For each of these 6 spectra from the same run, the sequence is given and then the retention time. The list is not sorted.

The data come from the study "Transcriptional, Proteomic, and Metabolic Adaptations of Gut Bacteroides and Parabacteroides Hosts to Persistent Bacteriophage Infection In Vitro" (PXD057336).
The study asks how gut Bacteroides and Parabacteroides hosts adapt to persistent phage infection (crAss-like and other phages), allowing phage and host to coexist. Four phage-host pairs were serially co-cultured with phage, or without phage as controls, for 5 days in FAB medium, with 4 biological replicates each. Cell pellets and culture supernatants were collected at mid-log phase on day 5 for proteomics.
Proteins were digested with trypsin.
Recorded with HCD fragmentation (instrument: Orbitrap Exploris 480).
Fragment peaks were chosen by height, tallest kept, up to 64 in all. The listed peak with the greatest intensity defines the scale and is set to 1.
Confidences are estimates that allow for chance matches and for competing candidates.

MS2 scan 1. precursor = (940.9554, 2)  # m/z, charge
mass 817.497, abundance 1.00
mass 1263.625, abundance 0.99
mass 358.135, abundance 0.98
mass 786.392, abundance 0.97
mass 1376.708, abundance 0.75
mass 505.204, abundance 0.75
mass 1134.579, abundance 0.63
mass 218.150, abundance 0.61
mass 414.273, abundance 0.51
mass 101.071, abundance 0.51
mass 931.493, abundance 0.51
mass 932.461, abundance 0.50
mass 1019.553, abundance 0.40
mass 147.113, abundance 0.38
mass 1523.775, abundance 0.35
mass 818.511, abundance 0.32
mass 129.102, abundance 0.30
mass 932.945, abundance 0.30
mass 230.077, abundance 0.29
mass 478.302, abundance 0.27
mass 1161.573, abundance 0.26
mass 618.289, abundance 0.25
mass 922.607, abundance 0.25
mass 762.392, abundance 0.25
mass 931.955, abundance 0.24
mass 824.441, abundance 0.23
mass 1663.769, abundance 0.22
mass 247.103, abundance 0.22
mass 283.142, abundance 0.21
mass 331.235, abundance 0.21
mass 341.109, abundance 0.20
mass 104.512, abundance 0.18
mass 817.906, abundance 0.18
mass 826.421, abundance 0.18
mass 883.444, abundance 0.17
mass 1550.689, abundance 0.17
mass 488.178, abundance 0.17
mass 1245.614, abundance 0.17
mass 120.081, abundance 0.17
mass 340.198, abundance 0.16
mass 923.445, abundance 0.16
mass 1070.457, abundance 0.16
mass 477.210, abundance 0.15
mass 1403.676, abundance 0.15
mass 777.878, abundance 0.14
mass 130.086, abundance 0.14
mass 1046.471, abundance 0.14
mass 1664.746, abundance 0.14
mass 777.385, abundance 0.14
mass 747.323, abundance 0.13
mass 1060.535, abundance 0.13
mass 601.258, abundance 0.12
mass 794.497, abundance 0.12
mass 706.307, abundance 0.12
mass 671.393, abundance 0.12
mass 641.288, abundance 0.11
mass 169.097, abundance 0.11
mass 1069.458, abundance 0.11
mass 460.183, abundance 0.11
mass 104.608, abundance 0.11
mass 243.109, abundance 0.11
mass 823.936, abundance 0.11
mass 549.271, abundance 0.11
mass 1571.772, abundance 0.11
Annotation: 101.071 -> immonium Q, 120.081 -> immonium F, 129.102 -> y(1)-H2O, 130.086 -> y(1)-NH3, 147.113 -> y(1), 218.150 -> y(2), 230.077 -> b(2), 243.109 -> int NQ, 331.235 -> y(3), 340.198 -> int PNK, 341.109 -> b(3)-NH3, 358.135 -> b(3), 477.210 -> a(4), 478.302 -> y(4), 488.178 -> b(4)-NH3, 505.204 -> b(4), 601.258 -> b(5)-NH3, 618.289 -> b(5), 671.393 -> int PNKFIA, 762.392 -> y(13)^2, 817.497 -> y(7), 817.906 -> y(14)-NH3^2, 826.421 -> y(14)^2, 883.444 -> y(15)^2, 931.955 -> p-H2O^2, 932.461 -> p-H2O^2+i, 1019.553 -> y(9), 1134.579 -> y(10), 1245.614 -> y(11)-H2O, 1263.625 -> y(11), 1376.708 -> y(12), 1523.775 -> y(13), 1550.689 -> b(13), 1663.769 -> b(14)
What it could be:
1) DNQFLEDSDPNKFIAK | 99%
Probably co-isolated: FYPANQTEPSVVLEC(+57.02)K (2+), giving 549.271 -> y(4), 931.493 -> y(8), 1060.535 -> y(9), 1403.676 -> y(12), 1571.772 -> y(14)
tR = 72.9 min

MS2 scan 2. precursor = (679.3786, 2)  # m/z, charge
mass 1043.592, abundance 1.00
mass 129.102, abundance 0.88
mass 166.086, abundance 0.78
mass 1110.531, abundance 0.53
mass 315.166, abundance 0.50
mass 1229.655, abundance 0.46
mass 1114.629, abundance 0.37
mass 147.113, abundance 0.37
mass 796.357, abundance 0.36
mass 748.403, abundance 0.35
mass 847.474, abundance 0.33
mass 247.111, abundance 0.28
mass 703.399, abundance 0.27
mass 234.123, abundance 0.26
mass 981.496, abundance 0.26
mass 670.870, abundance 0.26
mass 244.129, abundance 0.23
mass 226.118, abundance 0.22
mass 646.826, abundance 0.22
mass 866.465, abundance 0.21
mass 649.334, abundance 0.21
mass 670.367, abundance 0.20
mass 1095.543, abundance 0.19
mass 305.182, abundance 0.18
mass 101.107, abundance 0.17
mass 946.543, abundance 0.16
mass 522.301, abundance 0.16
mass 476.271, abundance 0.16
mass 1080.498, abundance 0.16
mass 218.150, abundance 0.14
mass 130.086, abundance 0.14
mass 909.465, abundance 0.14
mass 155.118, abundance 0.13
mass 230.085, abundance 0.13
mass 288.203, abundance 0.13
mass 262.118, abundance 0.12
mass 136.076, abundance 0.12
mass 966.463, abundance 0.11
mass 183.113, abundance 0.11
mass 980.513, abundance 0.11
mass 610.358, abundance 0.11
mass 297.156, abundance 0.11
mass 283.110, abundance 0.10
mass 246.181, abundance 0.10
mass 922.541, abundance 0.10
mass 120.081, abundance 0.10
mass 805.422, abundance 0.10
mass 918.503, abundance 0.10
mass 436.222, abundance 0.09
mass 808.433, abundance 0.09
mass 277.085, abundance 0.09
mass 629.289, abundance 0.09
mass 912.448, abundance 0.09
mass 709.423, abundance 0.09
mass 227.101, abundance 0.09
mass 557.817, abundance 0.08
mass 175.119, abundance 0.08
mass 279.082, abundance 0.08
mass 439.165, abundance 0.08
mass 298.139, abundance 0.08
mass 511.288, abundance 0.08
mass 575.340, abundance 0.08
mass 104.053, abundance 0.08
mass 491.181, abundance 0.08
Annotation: 101.107 -> a(1), 104.053 -> immonium M, 129.102 -> y(1)-H2O, 130.086 -> y(1)-NH3, 147.113 -> y(1), 218.150 -> y(2), 226.118 -> b(2)-H2O, 227.101 -> b(2)-NH3, 244.129 -> b(2), 297.156 -> b(3)-H2O, 298.139 -> b(3)-NH3, 305.182 -> y(3), 315.166 -> b(3), 436.222 -> y(4), 511.288 -> b(5), 522.301 -> y(10)^2, 557.817 -> y(11)^2, 610.358 -> b(6), 649.334 -> y(6), 670.870 -> p-NH3^2, 709.423 -> b(7), 748.403 -> y(7), 847.474 -> y(8), 922.541 -> b(9), 946.543 -> y(9), 1043.592 -> y(10), 1114.629 -> y(11), 1229.655 -> y(12)
What it could be:
1) KDAPVVVNVMSAK | 99%
Probably co-isolated: VM(+15.99)EDYGAVTEVK (2+), giving 246.181 -> y(2), 247.111 -> b(2), 476.271 -> y(4), 491.181 -> b(4), 575.340 -> y(5), 703.399 -> y(7), 866.465 -> y(8), 1110.531 -> y(10)
tR = 52.5 min

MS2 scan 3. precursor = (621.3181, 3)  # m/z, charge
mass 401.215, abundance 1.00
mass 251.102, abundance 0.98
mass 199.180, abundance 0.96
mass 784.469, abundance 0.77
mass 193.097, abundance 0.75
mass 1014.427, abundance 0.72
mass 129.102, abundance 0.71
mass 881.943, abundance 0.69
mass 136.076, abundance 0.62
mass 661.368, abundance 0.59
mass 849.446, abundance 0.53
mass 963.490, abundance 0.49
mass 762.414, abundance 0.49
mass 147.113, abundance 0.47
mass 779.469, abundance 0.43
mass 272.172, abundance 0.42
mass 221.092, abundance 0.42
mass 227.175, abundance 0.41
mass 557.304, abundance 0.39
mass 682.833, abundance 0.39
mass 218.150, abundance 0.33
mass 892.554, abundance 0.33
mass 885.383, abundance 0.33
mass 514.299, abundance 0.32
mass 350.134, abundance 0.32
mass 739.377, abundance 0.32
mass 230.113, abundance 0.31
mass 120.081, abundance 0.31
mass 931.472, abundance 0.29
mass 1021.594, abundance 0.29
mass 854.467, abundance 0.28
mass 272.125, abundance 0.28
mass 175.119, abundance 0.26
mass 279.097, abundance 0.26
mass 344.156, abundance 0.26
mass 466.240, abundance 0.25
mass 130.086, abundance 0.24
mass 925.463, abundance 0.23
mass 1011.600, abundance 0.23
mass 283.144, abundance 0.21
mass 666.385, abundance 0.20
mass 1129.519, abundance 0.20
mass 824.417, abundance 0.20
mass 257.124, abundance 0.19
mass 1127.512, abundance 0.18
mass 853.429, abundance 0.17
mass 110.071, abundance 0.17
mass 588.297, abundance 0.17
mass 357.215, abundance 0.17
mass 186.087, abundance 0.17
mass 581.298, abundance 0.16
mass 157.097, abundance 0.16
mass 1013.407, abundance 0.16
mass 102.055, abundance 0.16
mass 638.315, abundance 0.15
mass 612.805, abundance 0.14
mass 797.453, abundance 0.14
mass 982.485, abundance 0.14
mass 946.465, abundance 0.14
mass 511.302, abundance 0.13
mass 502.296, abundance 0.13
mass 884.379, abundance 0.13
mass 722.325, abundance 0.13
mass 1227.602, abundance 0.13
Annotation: 102.055 -> immonium E, 110.071 -> immonium H, 120.081 -> immonium F, 129.102 -> a(2), 130.086 -> y(1)-NH3, 136.076 -> immonium Y, 147.113 -> y(1), 157.097 -> b(2), 218.150 -> y(2), 272.125 -> b(3), 581.298 -> y(5), 588.297 -> y(15)^3, 682.833 -> y(11)^2, 739.377 -> y(12)^2, 853.429 -> y(14)^2, 881.943 -> y(15)^2, 931.472 -> p^2, 1227.602 -> y(10)
What it could be:
1) VGDILHNFEQKYAEAK | 99%
Probably co-isolated: DYNSTFIPER (2+), giving 175.119 -> y(1), 279.097 -> b(2), 401.215 -> y(3), 514.299 -> y(4), 661.368 -> y(5), 762.414 -> y(6), 849.446 -> y(7), 963.490 -> y(8)
tR = 65.0 min

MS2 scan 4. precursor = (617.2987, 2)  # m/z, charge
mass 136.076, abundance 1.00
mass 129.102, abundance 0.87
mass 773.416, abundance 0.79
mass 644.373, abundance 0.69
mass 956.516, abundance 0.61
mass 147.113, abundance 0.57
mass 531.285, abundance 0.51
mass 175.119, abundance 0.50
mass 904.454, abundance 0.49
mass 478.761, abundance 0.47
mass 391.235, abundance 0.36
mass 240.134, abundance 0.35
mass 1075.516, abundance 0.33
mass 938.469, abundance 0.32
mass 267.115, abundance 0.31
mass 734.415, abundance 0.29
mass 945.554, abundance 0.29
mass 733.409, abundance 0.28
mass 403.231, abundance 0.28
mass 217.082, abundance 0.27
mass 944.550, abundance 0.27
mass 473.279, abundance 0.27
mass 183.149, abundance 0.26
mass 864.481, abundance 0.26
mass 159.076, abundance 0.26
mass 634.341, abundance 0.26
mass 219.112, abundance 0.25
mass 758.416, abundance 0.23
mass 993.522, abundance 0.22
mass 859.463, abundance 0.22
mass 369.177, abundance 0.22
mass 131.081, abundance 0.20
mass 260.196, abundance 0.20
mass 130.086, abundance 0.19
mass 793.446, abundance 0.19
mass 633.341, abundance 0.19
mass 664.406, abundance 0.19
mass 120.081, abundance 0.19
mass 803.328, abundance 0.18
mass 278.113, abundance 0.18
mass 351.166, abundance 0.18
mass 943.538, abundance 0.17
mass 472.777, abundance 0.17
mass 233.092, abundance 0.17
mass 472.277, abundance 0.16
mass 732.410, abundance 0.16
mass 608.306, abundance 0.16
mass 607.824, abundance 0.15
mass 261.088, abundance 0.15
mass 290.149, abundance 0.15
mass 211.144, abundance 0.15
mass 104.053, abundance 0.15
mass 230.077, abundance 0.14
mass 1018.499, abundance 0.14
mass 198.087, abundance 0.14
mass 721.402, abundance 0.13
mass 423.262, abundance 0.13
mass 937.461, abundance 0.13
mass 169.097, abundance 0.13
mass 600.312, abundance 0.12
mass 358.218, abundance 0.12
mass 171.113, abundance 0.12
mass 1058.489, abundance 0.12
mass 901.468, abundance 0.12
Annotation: 104.053 -> immonium M, 131.081 -> a(2), 159.076 -> b(2), 175.119 -> y(1), 198.087 -> b(3)-H2O, 290.149 -> y(2), 403.231 -> y(3), 531.285 -> y(4), 644.373 -> y(5), 773.416 -> y(6), 904.454 -> y(7), 1018.499 -> y(8), 1058.489 -> y(9)-NH3, 1075.516 -> y(9)
What it could be:
1) GTGNMELQLDR | 99%
tR = 54.8 min

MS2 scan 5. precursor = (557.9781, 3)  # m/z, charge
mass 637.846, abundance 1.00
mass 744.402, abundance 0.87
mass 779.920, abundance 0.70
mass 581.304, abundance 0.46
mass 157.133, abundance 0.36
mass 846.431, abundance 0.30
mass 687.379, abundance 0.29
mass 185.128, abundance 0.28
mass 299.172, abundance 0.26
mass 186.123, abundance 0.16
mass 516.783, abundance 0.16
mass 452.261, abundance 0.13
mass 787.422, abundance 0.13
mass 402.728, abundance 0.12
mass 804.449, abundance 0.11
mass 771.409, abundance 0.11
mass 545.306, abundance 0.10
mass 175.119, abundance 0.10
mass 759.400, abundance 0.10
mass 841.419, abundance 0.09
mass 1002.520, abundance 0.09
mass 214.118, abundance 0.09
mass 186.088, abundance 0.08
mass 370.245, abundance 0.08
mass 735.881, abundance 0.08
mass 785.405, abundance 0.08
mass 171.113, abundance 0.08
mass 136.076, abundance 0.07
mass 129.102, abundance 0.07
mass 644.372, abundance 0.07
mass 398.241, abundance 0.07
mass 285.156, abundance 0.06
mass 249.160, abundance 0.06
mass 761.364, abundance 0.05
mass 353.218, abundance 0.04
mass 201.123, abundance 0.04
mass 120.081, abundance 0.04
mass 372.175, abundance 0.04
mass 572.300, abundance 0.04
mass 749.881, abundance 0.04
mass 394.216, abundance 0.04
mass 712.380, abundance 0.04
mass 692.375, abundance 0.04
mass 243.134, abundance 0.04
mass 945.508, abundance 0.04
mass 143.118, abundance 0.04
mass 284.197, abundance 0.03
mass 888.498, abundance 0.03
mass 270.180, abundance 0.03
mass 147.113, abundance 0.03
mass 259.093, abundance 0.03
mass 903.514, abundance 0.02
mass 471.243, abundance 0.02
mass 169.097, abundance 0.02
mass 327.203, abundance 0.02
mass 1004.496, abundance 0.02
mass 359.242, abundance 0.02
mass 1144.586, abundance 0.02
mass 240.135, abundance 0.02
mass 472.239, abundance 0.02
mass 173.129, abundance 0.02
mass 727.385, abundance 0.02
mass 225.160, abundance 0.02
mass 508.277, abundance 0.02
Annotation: 120.081 -> immonium F, 157.133 -> a(2), 175.119 -> y(1), 185.128 -> b(2), 186.088 -> int AN, 186.123 -> int NV-CO, 214.118 -> int NV, 243.134 -> int LE, 259.093 -> int EE, 285.156 -> int ANV, 299.172 -> b(3), 327.203 -> int NVL, 370.245 -> a(4), 372.175 -> int LEE, 394.216 -> y(6)-NH3^2, 398.241 -> b(4), 402.728 -> y(6)^2, 452.261 -> y(7)^2, 471.243 -> int VLEE, 516.783 -> y(8)^2, 572.300 -> y(9)-H2O^2, 581.304 -> y(9)^2, 637.846 -> y(10)^2, 687.379 -> y(11)^2, 735.881 -> y(12)-NH3^2, 744.402 -> y(12)^2, 771.409 -> y(13)-NH3^2, 779.920 -> y(13)^2, 787.422 -> y(6)-NH3, 804.449 -> y(6), 903.514 -> y(7)
What it could be:
1) IANVLEEVPQTFRR | 99%
Probably co-isolated: LGVSDVADAIR (2+), giving 171.113 -> b(2), 270.180 -> b(3), 359.242 -> y(3), 472.239 -> b(5), 545.306 -> y(5), 644.372 -> y(6), 759.400 -> y(7), 846.431 -> y(8), 1002.520 -> y(10)
tR = 72.8 min

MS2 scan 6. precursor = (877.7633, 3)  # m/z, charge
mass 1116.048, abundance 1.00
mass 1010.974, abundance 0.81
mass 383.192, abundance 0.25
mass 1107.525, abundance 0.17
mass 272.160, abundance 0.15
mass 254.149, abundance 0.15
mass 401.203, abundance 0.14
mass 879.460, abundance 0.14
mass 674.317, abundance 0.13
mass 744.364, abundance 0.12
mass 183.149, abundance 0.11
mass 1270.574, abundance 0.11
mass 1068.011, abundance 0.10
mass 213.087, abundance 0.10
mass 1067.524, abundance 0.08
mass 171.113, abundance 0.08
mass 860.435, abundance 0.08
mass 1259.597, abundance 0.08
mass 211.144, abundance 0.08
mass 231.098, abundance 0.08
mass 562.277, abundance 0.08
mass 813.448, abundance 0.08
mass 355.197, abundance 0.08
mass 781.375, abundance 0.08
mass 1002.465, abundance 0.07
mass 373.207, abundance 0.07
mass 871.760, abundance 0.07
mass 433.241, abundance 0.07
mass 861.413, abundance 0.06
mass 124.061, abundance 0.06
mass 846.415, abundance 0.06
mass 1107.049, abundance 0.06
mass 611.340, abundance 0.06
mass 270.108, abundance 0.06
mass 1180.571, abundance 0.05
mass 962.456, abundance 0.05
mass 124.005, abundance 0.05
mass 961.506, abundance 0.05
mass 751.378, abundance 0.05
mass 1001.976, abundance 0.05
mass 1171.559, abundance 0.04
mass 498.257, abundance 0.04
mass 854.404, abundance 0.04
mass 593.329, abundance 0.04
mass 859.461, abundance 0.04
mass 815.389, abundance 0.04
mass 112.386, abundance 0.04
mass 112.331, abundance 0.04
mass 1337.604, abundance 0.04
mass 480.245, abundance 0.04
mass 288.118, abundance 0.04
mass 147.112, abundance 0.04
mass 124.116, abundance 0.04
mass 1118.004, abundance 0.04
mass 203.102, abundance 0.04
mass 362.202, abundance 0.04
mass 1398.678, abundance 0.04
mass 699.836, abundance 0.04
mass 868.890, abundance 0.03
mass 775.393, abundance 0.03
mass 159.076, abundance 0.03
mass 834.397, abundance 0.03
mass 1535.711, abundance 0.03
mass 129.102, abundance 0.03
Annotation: 129.102 -> y(1)-H2O, 147.112 -> y(1), 159.076 -> int GT, 171.113 -> b(2), 183.149 -> int PL-CO, 203.102 -> int TE-CO, 211.144 -> int PL, 213.087 -> int TE-H2O, 231.098 -> int TE, 254.149 -> b(3)-H2O, 270.108 -> int GTE-H2O, 272.160 -> b(3), 288.118 -> int GTE, 362.202 -> y(3), 373.207 -> a(4), 383.192 -> b(4)-H2O, 401.203 -> b(4), 433.241 -> y(4), 480.245 -> b(5)-H2O, 498.257 -> b(5), 562.277 -> y(5), 593.329 -> b(6)-H2O, 611.340 -> b(6), 699.836 -> y(12)^2, 775.393 -> y(7), 854.404 -> y(15)^2, 871.760 -> p-H2O^3, 962.456 -> y(17)^2, 1001.976 -> y(18)-H2O^2, 1002.465 -> y(9)-H2O, 1010.974 -> y(18)^2, 1067.524 -> y(19)^2, 1107.049 -> y(20)-H2O^2, 1107.525 -> y(10), 1116.048 -> y(20)^2, 1171.559 -> y(21)-H2O^2, 1180.571 -> y(21)^2, 1259.597 -> y(23)^2, 1270.574 -> y(11), 1398.678 -> y(12), 1535.711 -> y(13)
What it could be:
1) LGTEPLPSETAHKYSNMNVEANTK | 99%
tR = 51.6 min